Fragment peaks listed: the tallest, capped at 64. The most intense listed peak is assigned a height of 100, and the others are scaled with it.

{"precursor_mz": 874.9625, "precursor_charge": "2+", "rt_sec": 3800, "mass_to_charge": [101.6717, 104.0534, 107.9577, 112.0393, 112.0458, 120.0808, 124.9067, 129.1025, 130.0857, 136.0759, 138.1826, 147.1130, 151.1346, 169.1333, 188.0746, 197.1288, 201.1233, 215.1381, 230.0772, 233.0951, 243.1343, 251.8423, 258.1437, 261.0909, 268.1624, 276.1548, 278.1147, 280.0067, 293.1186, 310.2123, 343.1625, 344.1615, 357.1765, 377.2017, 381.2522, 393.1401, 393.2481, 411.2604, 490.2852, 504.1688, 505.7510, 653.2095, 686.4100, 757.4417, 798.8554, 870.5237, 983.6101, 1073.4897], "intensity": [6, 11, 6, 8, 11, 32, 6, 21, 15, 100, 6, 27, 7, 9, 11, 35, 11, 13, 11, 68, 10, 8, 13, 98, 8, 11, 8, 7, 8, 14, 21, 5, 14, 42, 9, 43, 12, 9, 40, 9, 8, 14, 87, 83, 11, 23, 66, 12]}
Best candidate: MEYNDILIAPVLTEK [99%]
Chemical formula: C79H129N17O25S; Mass error: +2.2 ppm; Intensity explained: 79%; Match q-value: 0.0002; Source protein: Large ribosomal subunit protein uL23 (rplW, S6A263); Residues: 1-15; Measured neutral mass: 1747.910 Da
Peak labels:
136.0759,immonium Y
261.0909,b2
686.4100,y6
757.4417,y7
233.0951,a2
983.6101,y9
393.1401,int(YND)
377.2017,y3
490.2852,y4
197.1288,int(PV)
147.1130,y1
870.5237,y8
129.1025,y1-H2O
343.1625,int(NDI)
130.0857,y1-NH3
310.2123,int(PVL)
215.1381,int(LT)
258.1437,y2-H2O
104.0534,immonium M
276.1548,y2
230.0772,int(ND)
411.2604,int(PVLT)
169.1333,int(PV-CO)
268.1624,int(APV)
278.1147,int(YN)

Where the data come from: Experimental condition: organism: Treponema pedis; material: cell pellet. Cleavage enzyme: trypsin. What were the spectra measured on? Q Exactive.